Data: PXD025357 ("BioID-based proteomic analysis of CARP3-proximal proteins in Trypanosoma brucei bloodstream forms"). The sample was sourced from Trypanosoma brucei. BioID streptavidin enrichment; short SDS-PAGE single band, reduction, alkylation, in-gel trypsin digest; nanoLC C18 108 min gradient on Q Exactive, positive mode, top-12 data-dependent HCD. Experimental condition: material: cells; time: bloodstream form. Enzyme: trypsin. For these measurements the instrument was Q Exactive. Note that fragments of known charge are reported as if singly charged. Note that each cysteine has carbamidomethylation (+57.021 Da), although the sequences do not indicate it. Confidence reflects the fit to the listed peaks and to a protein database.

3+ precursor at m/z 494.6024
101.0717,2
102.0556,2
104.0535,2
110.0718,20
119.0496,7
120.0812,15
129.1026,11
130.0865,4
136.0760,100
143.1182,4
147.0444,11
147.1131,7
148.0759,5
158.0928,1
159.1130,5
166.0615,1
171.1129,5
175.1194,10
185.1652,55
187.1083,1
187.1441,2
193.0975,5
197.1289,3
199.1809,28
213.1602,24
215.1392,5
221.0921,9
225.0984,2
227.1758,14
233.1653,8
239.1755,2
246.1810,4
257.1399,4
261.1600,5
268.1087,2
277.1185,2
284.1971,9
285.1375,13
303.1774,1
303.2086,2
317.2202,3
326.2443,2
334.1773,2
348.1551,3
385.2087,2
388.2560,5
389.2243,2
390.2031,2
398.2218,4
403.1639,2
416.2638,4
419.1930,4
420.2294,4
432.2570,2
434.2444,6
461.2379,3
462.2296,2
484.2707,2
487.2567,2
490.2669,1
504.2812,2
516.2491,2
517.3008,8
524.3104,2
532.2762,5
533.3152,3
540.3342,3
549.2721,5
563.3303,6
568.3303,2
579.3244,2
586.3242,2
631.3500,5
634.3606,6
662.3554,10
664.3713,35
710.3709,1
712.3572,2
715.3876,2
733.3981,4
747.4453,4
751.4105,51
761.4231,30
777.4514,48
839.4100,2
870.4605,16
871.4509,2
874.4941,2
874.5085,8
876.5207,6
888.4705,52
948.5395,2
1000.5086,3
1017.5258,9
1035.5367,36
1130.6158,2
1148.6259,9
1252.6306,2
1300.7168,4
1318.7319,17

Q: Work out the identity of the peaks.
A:
| m/z | ion |
|---|---|
| 101.0717 | imm Q |
| 110.0718 | imm H |
| 120.0812 | imm F |
| 136.0760 | imm Y |
| 143.1182 | internal GL-CO |
| 158.0928 | y1-NH3 |
| 171.1129 | internal GL |
| 175.1194 | y1 |
| 193.0975 | a2 |
| 199.1809 | internal LI-CO |
| 221.0921 | b2 |
| 225.0984 | internal HS |
| 227.1758 | internal LI |
| 233.1653 | internal IF-CO |
| 257.1399 | internal FH-CO |
| 261.1600 | internal IF |
| 284.1971 | internal GLI |
| 285.1375 | internal FH |
| 303.1774 | y2 |
| 334.1773 | b3 |
| 398.2218 | internal IFH |
| 416.2638 | y3 |
| 490.2669 | internal TFIQ |
| 563.3303 | y4 |
| 631.3500 | y10 2+ |
| 664.3713 | y5 |
| 733.3981 | y6-H2O |
| 751.4105 | y6 |
| 870.4605 | y7-H2O |
| 871.4509 | y7-NH3 |
| 888.4705 | y7 |
| 1017.5258 | y8-H2O |
| 1035.5367 | y8 |
| 1130.6158 | y9-H2O |
| 1148.6259 | y9 |
| 1300.7168 | y11-H2O |
| 1318.7319 | y11 |

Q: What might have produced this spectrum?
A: YGLIFHSTFIQR (near certain)

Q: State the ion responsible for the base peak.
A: For m/z 136.0760, the assignment is imm Y: the immonium ion of tyrosine.

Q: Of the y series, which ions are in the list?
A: y1, y2, y3, y4, y5, y6, y7, y8, y9, y10 and y11.

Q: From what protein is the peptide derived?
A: Nucleolar protein 56 (Tb08.10J17.600, Q580Z5), residues 359 to 370.